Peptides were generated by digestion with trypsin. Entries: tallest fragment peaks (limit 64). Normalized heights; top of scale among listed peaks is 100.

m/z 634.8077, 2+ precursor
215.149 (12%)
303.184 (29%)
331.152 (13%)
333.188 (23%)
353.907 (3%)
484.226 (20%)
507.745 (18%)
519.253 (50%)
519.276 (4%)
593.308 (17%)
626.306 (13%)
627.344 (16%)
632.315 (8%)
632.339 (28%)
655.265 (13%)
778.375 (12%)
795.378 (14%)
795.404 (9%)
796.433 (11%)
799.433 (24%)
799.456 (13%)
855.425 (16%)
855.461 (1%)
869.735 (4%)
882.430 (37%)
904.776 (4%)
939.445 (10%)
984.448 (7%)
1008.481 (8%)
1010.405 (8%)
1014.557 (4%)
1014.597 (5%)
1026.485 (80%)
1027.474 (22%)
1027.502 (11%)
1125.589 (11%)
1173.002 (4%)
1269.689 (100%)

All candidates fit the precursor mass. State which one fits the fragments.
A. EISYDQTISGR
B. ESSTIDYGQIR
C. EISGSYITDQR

EISGSYITDQR, labeled C.

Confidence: confident, 99%
Peak assignments: 519.253 y4+, 632.339 y5+, 795.404 y6+, 882.430 y7+, 939.445 y8+, 1026.485 y9+, 778.375 y6-NH3+, 1008.481 y9-H2O+, 626.306 prec-NH3++